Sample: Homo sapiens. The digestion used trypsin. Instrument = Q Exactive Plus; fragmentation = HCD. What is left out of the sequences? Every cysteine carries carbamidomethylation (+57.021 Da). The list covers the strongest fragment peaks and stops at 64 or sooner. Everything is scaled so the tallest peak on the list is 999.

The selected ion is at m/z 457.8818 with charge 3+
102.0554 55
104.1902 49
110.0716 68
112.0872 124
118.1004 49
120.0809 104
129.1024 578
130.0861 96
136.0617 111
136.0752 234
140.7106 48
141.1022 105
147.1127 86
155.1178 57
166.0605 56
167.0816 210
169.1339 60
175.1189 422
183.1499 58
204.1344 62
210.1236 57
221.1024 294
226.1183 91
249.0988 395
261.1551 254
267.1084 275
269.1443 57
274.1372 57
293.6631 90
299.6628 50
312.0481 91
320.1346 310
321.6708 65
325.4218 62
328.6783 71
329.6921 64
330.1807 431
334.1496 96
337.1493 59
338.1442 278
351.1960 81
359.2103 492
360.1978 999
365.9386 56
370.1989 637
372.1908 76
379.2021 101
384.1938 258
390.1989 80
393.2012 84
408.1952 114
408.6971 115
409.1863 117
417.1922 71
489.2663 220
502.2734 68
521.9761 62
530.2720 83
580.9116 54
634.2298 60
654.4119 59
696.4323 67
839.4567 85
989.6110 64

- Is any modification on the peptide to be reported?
  Yes, record phosphorylation on S7.

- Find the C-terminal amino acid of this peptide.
  It is lysine (K).

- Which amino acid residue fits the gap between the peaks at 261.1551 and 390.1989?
  Gap 129.0438: glutamate (E), residue mass 129.0426.

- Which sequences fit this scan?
  EHAPLAS[Phospho]PVENK (secure, 99%)

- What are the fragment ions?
  102.0554 is a(1) | 110.0716 is immonium H | 129.1024 is y(1)-H2O | 130.0861 is y(1)-NH3 | 147.1127 is y(1) | 249.0988 is b(2)-H2O | 261.1551 is y(2) | 267.1084 is b(2) | 293.6631 is y(5)^2+ | 320.1346 is b(3)-H2O | 338.1442 is b(3) | 372.1908 is y(3)-H2O | 390.1989 is y(3) | 393.2012 is b(8)-H3PO4^2+ | 417.1922 is b(4)-H2O | 489.2663 is y(4) | 530.2720 is b(5)-H2O | 839.4567 is y(8)-H3PO4

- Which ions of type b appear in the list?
  b2 and b3.